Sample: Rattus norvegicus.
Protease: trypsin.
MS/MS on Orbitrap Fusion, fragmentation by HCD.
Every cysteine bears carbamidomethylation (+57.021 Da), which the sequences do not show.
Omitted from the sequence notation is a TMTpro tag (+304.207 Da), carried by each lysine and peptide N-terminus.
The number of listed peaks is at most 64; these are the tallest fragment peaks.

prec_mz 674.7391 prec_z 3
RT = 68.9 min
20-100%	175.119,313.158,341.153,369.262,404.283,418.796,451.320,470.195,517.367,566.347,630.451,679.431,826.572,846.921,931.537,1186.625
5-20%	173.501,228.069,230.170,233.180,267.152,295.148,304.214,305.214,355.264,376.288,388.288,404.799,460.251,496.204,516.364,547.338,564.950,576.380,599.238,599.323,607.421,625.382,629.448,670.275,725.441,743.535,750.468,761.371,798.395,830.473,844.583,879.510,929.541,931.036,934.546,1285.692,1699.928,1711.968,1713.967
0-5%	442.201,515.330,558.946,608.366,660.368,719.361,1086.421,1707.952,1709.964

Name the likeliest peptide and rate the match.
KVPCVGLSIGVER
Match confidence: almost certain
Alternatives: n/a

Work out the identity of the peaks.
- y1, 175.119
- whole tag, 305.214
- b1++, 369.262
- b2++, 418.796
- y4, 460.251
- b4++, 547.338
- b6++, 625.382
- y6, 660.368
- b8++, 725.441
- y8, 830.473
- y9, 929.541
- y11, 1186.625
- y12, 1285.692

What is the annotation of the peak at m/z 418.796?
Ion: b2++. m/z: 418.796. Corresponds to the first 2 residues (KV), charge 2+.

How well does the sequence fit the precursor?
The theoretical m/z is 674.7390, which gives an error of +0.1 ppm.

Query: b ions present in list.
b1, b2, b4, b6 and b8.